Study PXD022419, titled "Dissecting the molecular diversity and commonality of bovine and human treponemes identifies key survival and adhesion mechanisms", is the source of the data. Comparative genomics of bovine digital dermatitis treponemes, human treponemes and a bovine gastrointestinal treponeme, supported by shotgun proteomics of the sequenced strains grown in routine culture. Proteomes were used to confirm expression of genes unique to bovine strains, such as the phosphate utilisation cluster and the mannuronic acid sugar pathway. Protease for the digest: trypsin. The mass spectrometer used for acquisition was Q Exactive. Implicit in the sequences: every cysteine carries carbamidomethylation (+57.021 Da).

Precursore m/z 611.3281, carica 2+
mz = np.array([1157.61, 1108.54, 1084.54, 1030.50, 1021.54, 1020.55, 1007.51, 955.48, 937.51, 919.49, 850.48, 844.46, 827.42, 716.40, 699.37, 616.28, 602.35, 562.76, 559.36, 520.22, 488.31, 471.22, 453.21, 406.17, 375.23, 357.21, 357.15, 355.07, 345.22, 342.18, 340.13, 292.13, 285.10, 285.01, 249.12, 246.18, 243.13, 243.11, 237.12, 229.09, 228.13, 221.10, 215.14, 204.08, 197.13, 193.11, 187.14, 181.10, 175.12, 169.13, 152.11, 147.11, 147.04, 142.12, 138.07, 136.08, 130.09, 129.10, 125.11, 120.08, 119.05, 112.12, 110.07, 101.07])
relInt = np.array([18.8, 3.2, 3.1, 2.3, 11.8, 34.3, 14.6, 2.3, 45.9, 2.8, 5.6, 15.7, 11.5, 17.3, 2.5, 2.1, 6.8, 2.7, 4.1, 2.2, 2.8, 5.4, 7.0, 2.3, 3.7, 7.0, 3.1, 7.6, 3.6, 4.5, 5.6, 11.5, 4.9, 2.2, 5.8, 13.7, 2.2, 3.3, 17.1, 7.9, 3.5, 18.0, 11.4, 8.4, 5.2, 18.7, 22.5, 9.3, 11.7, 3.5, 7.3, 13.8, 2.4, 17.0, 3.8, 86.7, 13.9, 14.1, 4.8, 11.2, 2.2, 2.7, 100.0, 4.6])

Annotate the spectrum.
y1 = 147.11, y2 = 246.18, y3 = 375.23, y4 = 488.31, y5 = 602.35, y6 = 716.40, y7 = 844.46, y8 = 1007.51, y9 = 1108.54, b2 = 215.14, y1-H2O = 129.10, y1-NH3 = 130.09, y3-H2O = 357.21, y6-NH3 = 699.37, y7-NH3 = 827.42, b2-H2O = 197.13, a2 = 187.14, int. NNL = 342.18, int. QNN = 357.15, int. YQN = 406.17, int. NNLE = 471.22, int. YQNN = 520.22, imm Q = 101.07, imm Y = 136.08

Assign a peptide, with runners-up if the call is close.
LTYQNNLEVK, 0.99
Likely interfering peptide: HM[Oxidation]SYQTLGLR/2 at m/z 611.31, with y1 = 175.12, b2 = 285.10, y3 = 345.22, y5 = 559.36, y7 = 850.48, y8 = 937.51, y9 = 1084.54